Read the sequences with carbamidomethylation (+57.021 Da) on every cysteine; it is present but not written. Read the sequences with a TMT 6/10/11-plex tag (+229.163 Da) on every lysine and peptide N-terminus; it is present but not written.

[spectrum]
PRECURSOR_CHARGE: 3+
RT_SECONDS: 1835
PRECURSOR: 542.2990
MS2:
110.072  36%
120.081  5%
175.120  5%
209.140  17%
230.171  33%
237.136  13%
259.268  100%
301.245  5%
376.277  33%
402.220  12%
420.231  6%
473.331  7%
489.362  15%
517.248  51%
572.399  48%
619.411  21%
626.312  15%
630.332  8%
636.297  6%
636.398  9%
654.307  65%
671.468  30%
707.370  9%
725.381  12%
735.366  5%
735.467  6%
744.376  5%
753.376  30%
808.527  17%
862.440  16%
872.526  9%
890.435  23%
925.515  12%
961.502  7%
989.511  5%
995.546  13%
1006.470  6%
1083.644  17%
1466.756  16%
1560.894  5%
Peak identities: 376.277 y(1); 489.362 y(2); 636.398 y(3); 735.467 y(4); 872.526 y(5); 402.220 b(2); 517.248 b(3); 654.307 b(4); 753.376 b(5); 890.435 b(6); 989.511 b(7); 572.399 y(3)-CH4SO; 671.468 y(4)-CH4SO; 808.527 y(5)-CH4SO; 636.297 b(4)-H2O; 735.366 b(5)-H2O; 626.312 a(4); 725.381 a(5); 862.440 a(6); 209.140 internal HV-CO; 237.136 internal HV; 110.072 Imm-H; 230.171 whole tag
Matches:
1. GDN[Deamidated]HVHVM[Oxidation]IK (0.99)
Modified residues: deamidation on N3 and oxidation on M8
Elemental formula: C65[13C]8H119N17[15N]2O20S
Precursor mass error: -3.5 ppm
Matched intensity: 67%
Cleavages seen: 8 of 9
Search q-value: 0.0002
Taxon: Bacillus subtilis
Measured neutral mass: 1623.875 Da

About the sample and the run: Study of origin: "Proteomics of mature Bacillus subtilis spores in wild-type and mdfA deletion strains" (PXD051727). Sample organism: Bacillus subtilis PY79. Sample details: strain: PY79; material: mature spores; extract: high pH reversed-phase peptide fraction; fraction: 3. enzyme=trypsin. Which instrument? Orbitrap Fusion.